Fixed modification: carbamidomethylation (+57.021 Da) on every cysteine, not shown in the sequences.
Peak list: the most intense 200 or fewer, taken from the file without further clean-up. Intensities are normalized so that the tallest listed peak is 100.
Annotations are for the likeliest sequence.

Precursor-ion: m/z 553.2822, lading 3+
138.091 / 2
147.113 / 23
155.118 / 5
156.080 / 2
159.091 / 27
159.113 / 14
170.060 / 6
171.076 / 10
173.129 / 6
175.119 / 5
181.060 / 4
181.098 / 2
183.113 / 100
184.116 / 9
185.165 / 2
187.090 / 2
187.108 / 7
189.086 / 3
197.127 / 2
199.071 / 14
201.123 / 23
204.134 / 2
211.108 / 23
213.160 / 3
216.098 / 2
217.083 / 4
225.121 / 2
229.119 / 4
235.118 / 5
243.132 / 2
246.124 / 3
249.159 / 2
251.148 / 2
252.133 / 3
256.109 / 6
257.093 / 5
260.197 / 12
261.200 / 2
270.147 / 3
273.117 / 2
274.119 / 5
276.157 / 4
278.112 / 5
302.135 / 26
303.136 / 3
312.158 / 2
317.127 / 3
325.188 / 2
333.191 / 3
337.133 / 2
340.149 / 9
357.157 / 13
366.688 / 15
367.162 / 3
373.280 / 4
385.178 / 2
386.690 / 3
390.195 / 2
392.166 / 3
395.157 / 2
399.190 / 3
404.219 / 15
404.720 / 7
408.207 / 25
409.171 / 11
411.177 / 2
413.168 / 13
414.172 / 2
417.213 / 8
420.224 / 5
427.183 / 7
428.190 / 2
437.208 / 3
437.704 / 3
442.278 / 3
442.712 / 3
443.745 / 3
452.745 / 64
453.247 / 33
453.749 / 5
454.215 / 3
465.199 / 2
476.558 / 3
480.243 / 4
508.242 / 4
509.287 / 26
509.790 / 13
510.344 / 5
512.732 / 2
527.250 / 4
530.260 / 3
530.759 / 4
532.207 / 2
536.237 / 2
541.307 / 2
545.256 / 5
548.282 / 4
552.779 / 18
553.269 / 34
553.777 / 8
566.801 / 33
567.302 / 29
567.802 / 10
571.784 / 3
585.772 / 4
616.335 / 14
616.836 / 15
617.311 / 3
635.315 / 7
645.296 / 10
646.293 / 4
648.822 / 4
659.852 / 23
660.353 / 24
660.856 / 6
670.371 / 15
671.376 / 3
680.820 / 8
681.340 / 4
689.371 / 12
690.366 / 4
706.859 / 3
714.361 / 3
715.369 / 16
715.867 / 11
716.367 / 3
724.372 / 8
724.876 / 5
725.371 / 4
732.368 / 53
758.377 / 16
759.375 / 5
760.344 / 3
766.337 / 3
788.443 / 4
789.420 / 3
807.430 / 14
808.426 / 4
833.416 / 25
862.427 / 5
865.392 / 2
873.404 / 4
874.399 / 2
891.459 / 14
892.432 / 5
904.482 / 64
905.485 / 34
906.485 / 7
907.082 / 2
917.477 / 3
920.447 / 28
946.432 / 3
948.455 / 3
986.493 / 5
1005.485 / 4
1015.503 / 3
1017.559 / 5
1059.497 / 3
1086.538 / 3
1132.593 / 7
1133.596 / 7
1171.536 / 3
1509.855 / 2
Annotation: 147.113 [y(1) +K] | 260.197 [y(2) +I] | 373.280 [y(3) +L] | 510.344 [y(4) +H] | 670.371 [y(5) +C] | 807.430 [y(6) +H] | 404.219 [y(6) 2+] | 904.482 [y(7) +P] | 452.745 [y(7) 2+] | 1017.559 [y(8) +L] | 509.287 [y(8) 2+] | 1132.593 [y(9) +D] | 566.801 [y(9) 2+] | 616.335 [y(10) 2+ +V] | 659.852 [y(11) 2+ +S] | 724.372 [y(12) 2+ +E] | 211.108 [b(2) +[Glu->pyro-Glu]-EV] | 340.149 [b(3) +E] | 427.183 [b(4) +S] | 715.369 [y(12)-H2O 2+] | 409.171 [b(4)-H2O] | 508.242 [b(5)-H2O] | 183.113 [a(2)] | 312.158 [a(3)] | 399.190 [a(4)] | 159.113 [SV-CO internal] | 187.108 [SV internal] | 189.086 [ES-CO internal] | 199.071 [ES-H2O internal] | 201.123 [VE-CO internal] | 217.083 [ES internal] | 229.119 [VE internal] | 235.118 [PH internal] | 302.135 [SVD internal] | 532.207 [PHCH internal] | 645.296 [PHCHL internal] | 758.377 [PHCHLI internal] | 184.116 [a(2) isotope] | 261.200 [y(2) isotope] | 303.136 [SVD internal isotope] | 404.720 [y(6) 2+ isotope] | 428.190 [b(4) isotope] | 453.247 [y(7) 2+ isotope] | 453.749 [y(7) 2+ 2nd isotope] | 509.790 [y(8) 2+ isotope] | 567.302 [y(9) 2+ isotope] | 567.802 [y(9) 2+ 2nd isotope] | 616.836 [y(10) 2+ isotope] | 660.353 [y(11) 2+ isotope] | 660.856 [y(11) 2+ 2nd isotope] | 671.376 [y(5) isotope] | 715.867 [y(12)-H2O 2+ isotope] | 716.367 [y(12)-H2O 2+ 2nd isotope] | 724.876 [y(12) 2+ isotope] | 725.371 [y(12) 2+ 2nd isotope] | 759.375 [PHCHLI internal isotope] | 905.485 [y(7) isotope] | 906.485 [y(7) 2nd isotope] | 1133.596 [y(9) isotope]
Peptide candidates:
1) [Glu->pyro-Glu]-EVESVDLPHCHLIK (confidence 0.70)
2) other (confidence 0.30)
Observed mass: 1656.825 Da

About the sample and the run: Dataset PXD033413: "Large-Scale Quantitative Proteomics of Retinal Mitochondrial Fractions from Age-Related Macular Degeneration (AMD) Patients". The biological source of the sample is Homo sapiens. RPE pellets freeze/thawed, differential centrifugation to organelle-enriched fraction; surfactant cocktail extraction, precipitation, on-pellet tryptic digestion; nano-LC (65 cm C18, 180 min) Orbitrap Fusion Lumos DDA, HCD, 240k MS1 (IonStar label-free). The sample: material: retinal pigment epithelium, organelle-enriched fraction; clinical group: no AMD (Minnesota Grading System stage 1). enzyme=trypsin. Mass spectrometer: Orbitrap Fusion Lumos.